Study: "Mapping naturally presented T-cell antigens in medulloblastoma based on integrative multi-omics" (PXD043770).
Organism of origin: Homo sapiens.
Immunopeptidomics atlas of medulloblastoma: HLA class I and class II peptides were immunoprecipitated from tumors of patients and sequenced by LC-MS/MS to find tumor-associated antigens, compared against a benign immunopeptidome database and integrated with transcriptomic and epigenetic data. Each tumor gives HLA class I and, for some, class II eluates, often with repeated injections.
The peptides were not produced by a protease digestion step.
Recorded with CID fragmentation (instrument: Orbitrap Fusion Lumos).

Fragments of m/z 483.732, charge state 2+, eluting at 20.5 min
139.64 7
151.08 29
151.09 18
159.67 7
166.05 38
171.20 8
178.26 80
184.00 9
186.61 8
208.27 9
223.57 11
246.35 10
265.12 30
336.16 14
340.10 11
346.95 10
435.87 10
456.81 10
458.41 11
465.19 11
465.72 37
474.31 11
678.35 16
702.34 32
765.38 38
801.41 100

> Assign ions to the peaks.
166.05 is y1 | 265.12 is y2 | 336.16 is y3 | 678.35 is y6 | 765.38 is y7 | 702.34 is b7 | 801.41 is b8

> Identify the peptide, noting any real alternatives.
  NSSKDVAVM(+15.99) 99%

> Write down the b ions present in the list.
b7 and b8.

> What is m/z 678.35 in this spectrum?
For m/z 678.35, the assignment is y6: the last 6 residues (KDVAVM), charge 1+.